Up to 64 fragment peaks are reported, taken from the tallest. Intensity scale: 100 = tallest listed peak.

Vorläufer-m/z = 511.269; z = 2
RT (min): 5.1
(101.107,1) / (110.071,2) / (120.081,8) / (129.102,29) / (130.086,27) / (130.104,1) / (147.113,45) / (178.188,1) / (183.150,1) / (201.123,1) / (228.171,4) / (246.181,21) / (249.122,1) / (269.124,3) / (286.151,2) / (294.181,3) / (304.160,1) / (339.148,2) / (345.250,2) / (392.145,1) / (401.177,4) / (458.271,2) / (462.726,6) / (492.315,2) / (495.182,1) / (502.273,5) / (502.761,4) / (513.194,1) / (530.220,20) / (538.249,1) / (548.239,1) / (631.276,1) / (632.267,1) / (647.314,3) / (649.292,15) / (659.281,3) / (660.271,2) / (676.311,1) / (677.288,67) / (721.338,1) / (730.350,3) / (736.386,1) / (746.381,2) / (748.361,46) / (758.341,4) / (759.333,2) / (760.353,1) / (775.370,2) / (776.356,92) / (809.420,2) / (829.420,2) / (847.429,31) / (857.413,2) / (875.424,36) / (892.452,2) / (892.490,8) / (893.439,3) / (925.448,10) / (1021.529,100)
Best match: ERDEFVVK (0.99)
PTMs: none
Chemical formula: C45H72N12O15
Share of listed intensity explained: 90%
Cleavages seen: 7 of 7
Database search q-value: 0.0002
Ion assignments: imm. K (101.107), imm. F (120.081), y1-18 (129.102), y1-17 (130.086), y1-18 isotope (130.104), y1 (147.113), y2-18 (228.171), y2 (246.181), b2-17 (269.124), b2 (286.151), b5^2+ (339.148), y3 (345.250), DEF internal (392.145), b3 (401.177), y4 (492.315), prec-17^2+ (502.761), b4-17 (513.194), b4 (530.220), a5 (649.292), b5-18 (659.281), b5 (677.288), y6 (736.386), a6 (748.361), b6-18 (758.341), b6-17 (759.333), b6 (776.356), a7 (847.429), b7-18 (857.413), b7 (875.424), y7 (892.490), prec (1021.529)

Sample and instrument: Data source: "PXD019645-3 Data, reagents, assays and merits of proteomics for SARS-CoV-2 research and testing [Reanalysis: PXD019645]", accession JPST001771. The study provides deep proteomes of cell line models used in SARS-CoV-2 research (Calu-3, Caco-2, ACE2-transfected A549, Vero E6) and follows proteome changes upon SARS-CoV-2 infection of Vero E6 cells. It also builds spectral libraries for DIA and PRM assays of viral proteins. Sample details: material: cells. The proteins had been digested by trypsin. Spectra from Orbitrap Fusion Lumos.